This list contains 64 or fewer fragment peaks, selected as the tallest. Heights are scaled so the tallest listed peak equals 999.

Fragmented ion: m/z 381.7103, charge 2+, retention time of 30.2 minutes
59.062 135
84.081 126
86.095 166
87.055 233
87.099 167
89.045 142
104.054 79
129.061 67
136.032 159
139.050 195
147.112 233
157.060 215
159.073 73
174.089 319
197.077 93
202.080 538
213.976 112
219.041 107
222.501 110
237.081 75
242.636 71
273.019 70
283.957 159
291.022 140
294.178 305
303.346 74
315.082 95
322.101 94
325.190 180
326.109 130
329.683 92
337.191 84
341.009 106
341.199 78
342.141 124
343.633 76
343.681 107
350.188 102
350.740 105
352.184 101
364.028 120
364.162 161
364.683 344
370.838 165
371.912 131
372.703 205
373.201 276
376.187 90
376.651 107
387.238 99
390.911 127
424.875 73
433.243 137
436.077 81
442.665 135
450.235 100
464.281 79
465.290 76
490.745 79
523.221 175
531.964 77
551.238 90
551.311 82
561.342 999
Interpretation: NSPGLFK
Assignment confidence: 0.65
Alternative assignments: SNPAVFK, 0.25
More than one sequence is compatible with the scan.
Measured neutral mass: 761.406 Da
Explained peaks (first sequence): y5 (561.342); b2 (202.080); a2 (174.089); y2 (294.178); prec-NH3(2+) (373.201); a1 (87.055); y1 (147.112); prec-H2O(2+) (372.703); immonium L/I (86.095); immonium K-NH3 (84.081); y4 (464.281)

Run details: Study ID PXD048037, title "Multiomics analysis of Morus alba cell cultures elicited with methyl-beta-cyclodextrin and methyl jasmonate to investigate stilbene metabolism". The sample was sourced from Morus alba. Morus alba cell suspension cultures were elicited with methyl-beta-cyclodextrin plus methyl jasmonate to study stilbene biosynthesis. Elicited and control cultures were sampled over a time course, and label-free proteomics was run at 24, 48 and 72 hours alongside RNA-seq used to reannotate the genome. The proteins were cleaved with trypsin. These are CID spectra acquired on 6550 iFunnel Q-TOF LC/MS.